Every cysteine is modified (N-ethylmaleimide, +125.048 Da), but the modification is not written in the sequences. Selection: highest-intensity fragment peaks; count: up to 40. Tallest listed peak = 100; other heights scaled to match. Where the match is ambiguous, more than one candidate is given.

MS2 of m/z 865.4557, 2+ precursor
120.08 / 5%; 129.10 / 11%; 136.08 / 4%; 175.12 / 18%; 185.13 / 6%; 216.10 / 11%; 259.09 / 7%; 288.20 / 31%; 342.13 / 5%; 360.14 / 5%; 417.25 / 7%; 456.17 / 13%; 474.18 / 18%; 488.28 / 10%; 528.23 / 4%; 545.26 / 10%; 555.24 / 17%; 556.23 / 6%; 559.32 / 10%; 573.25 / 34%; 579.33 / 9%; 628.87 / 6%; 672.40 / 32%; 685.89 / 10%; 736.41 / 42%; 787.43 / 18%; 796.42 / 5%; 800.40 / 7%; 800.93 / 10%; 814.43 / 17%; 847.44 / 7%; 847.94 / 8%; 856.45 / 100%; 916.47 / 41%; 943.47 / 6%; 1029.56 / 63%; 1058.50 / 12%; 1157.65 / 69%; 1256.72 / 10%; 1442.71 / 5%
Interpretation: EETNVKLEDLAAEIR
Probability correct: 99%
Modified residues: none
Chemical formula: C73H124N20O28
Precursor mass error: +4.3 ppm
Intensity explained: 93%
Backbone bonds with an ion: 14 of 14
Protein: histidine--tRNA ligase (HisRS, Q8IQX8)
Location: 543-557
Assigned peaks:
120.08 / 5% <?>; 129.10 / 11% <?>; 136.08 / 4% <?>; 175.12 / 18% <y1+>; 185.13 / 6% <int(LA)>; 216.10 / 11% <int(TN)>; 259.09 / 7% <b2+>; 288.20 / 31% <y2+>; 342.13 / 5% <b3-H2O+>; 360.14 / 5% <b3+>; 417.25 / 7% <y3+>; 456.17 / 13% <b4-H2O+>; 474.18 / 18% <b4+>; 488.28 / 10% <y4+>; 528.23 / 4% <?>; 545.26 / 10% <a5+>; 555.24 / 17% <b5-H2O+>; 556.23 / 6% <b5-NH3+>; 559.32 / 10% <y5+>; 573.25 / 34% <b5+>; 579.33 / 9% <y10++>; 628.87 / 6% <y11++>; 672.40 / 32% <y6+>; 685.89 / 10% <y12++>; 736.41 / 42% <y13++>; 787.43 / 18% <y7+>; 796.42 / 5% <b7-H2O+>; 800.40 / 7% <?>; 800.93 / 10% <y14++>; 814.43 / 17% <b7+>; 847.44 / 7% <?>; 847.94 / 8% <?>; 856.45 / 100% <precursor-H2O++>; 916.47 / 41% <y8+>; 943.47 / 6% <b8+>; 1029.56 / 63% <y9+>; 1058.50 / 12% <b9+>; 1157.65 / 69% <y10+>; 1256.72 / 10% <y11+>; 1442.71 / 5% <b13+>

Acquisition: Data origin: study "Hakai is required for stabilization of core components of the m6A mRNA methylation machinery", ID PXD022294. Sample source (organism): Drosophila melanogaster. Conditions of this sample: strain: S2R+; material: cells; silac mix: Hakai knockdown (heavy) vs lacZ control knockdown (light), forward. The proteins were cleaved with trypsin. Acquired on Q Exactive Plus with HCD.